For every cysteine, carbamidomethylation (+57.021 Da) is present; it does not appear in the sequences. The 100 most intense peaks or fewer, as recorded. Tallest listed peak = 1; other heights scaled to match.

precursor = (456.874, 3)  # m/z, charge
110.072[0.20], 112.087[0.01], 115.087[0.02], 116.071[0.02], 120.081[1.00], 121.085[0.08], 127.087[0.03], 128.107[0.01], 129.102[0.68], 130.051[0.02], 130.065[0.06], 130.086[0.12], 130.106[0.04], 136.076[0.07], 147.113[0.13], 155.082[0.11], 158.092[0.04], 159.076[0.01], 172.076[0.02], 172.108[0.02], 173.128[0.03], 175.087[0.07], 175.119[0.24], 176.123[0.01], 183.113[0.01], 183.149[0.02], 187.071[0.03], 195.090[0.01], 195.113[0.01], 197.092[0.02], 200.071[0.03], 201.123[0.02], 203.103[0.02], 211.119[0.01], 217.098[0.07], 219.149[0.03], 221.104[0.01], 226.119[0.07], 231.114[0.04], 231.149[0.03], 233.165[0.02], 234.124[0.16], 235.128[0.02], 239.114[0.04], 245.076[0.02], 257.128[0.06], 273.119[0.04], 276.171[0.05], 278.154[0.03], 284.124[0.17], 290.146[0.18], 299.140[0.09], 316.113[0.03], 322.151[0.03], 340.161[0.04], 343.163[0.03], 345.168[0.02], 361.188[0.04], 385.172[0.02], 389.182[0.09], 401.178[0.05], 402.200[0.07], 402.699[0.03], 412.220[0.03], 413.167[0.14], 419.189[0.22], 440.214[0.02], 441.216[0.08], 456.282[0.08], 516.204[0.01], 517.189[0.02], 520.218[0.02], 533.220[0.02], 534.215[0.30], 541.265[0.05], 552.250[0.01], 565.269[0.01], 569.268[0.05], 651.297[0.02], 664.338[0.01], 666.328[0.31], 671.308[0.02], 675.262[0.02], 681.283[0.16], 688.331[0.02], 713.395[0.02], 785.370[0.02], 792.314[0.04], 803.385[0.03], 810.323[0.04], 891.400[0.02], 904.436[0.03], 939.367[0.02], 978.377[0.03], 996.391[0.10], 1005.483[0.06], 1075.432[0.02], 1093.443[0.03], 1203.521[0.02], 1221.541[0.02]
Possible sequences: {"FKPGEEFDEDR": 0.99}
Intensity explained: 45% | Observed mass: 1367.600 Da | Residues the ladder does not order: none
Peak annotations:
m/z 175.12: y(1)
m/z 290.15: y(2)
m/z 419.19: y(3)
m/z 534.22: y(4)
m/z 681.28: y(5)
m/z 810.32: y(6)
m/z 939.37: y(7)
m/z 996.39: y(8)
m/z 1093.44: y(9)
m/z 1221.54: y(10)
m/z 276.17: b(2)
m/z 688.33: b(6)
m/z 158.09: y(1)-NH3
m/z 273.12: y(2)-NH3
m/z 401.18: y(3)-H2O
m/z 516.20: y(4)-H2O
m/z 517.19: y(4)-NH3
m/z 792.31: y(6)-H2O
m/z 978.38: y(8)-H2O
m/z 1075.43: y(9)-H2O
m/z 1203.52: y(10)-H2O
m/z 671.31: b(6)-NH3
m/z 284.12: int PGE
m/z 316.11: int GEE
m/z 412.22: int KPGE
m/z 413.17: int PGEE
m/z 675.26: int PGEEFD
m/z 112.09: R-NH3 immonium
m/z 120.08: F immonium
m/z 121.09: F immonium iso1
m/z 176.12: y(1) iso1

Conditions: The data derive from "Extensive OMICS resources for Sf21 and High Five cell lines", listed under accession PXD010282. Species listed for the study: Spodoptera frugiperda and Trichoplusia ni. Sample conditions: strain: Sf21; material: cells; extract: tryptic peptides, high pH reversed-phase prefractionated; method: MaxQuant Andromeda peak list, HCD FTMS. Protein cleavage by trypsin. Multiply charged fragments may be listed at their singly charged m/z, since the data were charge-deconvoluted.